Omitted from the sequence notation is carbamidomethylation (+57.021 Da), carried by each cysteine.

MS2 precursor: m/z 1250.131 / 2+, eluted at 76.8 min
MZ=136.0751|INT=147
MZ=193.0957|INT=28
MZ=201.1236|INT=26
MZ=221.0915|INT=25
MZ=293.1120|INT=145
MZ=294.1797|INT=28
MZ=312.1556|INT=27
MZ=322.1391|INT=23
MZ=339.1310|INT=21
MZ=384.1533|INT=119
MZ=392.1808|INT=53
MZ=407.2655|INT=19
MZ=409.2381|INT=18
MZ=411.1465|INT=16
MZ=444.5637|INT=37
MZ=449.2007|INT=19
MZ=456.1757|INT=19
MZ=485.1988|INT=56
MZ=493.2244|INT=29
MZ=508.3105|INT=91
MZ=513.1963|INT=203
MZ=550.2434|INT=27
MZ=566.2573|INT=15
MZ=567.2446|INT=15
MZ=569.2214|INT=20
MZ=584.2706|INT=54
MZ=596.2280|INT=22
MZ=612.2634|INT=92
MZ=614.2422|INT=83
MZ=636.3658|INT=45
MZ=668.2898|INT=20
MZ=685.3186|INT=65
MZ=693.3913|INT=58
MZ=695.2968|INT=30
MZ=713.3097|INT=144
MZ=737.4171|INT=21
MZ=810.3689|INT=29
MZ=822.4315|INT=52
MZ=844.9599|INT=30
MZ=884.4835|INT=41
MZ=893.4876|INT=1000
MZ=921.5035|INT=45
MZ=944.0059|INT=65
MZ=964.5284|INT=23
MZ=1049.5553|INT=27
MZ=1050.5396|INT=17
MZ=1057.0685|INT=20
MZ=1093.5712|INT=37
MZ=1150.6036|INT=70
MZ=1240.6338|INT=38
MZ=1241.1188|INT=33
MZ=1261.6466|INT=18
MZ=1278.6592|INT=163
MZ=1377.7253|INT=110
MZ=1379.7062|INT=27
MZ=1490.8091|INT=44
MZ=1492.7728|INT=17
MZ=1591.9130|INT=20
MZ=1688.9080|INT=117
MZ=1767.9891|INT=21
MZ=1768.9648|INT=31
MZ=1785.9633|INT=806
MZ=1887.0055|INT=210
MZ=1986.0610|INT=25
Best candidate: GYYEVTPPTLVQTQVEGGATLFK at M+1 - 0.90
PTMs: none; Explained intensity: 88%; Bonds covered: 18 of 22; Protein: Asparagine--tRNA ligase, cytoplasmic (NARS1, O43776); Protein positions: 264-286; Taxon: Homo sapiens; Precursor neutral mass: 2498.247 Da (M+1 peak); Order taken from the database: G1-Y2, P8-T9, G18-A19, F22-K23
What each peak is:
MZ=136.0751|INT=147 <imm. Y>
MZ=193.0957|INT=28 <a2>
MZ=201.1236|INT=26 <internal VT>
MZ=221.0915|INT=25 <b2>
MZ=293.1120|INT=145 <internal YE>
MZ=294.1797|INT=28 <y2>
MZ=312.1556|INT=27 <?>
MZ=322.1391|INT=23 <?>
MZ=339.1310|INT=21 <?>
MZ=384.1533|INT=119 <b3>
MZ=392.1808|INT=53 <internal YEV>
MZ=407.2655|INT=19 <y3>
MZ=409.2381|INT=18 <?>
MZ=411.1465|INT=16 <?>
MZ=444.5637|INT=37 <?>
MZ=449.2007|INT=19 <?>
MZ=456.1757|INT=19 <internal YYE>
MZ=485.1988|INT=56 <a4>
MZ=493.2244|INT=29 <internal YEVT>
MZ=508.3105|INT=91 <y4>
MZ=513.1963|INT=203 <b4>
MZ=550.2434|INT=27 <?>
MZ=566.2573|INT=15 <?>
MZ=567.2446|INT=15 <?>
MZ=569.2214|INT=20 <?>
MZ=584.2706|INT=54 <a5>
MZ=596.2280|INT=22 <?>
MZ=612.2634|INT=92 <b5>
MZ=614.2422|INT=83 <?>
MZ=636.3658|INT=45 <y6>
MZ=668.2898|INT=20 <?>
MZ=685.3186|INT=65 <a6>
MZ=693.3913|INT=58 <y7>
MZ=695.2968|INT=30 <b6-H2O>
MZ=713.3097|INT=144 <b6>
MZ=737.4171|INT=21 <?>
MZ=810.3689|INT=29 <b7>
MZ=822.4315|INT=52 <y8>
MZ=844.9599|INT=30 <y16²⁺>
MZ=884.4835|INT=41 <y17-H2O²⁺>
MZ=893.4876|INT=1000 <y17²⁺>
MZ=921.5035|INT=45 <y9>
MZ=944.0059|INT=65 <y18²⁺>
MZ=964.5284|INT=23 <?>
MZ=1049.5553|INT=27 <y10>
MZ=1050.5396|INT=17 <?>
MZ=1057.0685|INT=20 <?>
MZ=1093.5712|INT=37 <?>
MZ=1150.6036|INT=70 <y11>
MZ=1240.6338|INT=38 <precursor-H2O²⁺>
MZ=1241.1188|INT=33 <precursor-NH3²⁺>
MZ=1261.6466|INT=18 <y12-NH3>
MZ=1278.6592|INT=163 <y12>
MZ=1377.7253|INT=110 <y13>
MZ=1379.7062|INT=27 <?>
MZ=1490.8091|INT=44 <y14>
MZ=1492.7728|INT=17 <?>
MZ=1591.9130|INT=20 <?>
MZ=1688.9080|INT=117 <y16>
MZ=1767.9891|INT=21 <?>
MZ=1768.9648|INT=31 <?>
MZ=1785.9633|INT=806 <y17>
MZ=1887.0055|INT=210 <y18>
MZ=1986.0610|INT=25 <y19>

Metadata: Material from Homo sapiens was analysed. The sample was digested using trypsin. Precursor fragmentation: HCD.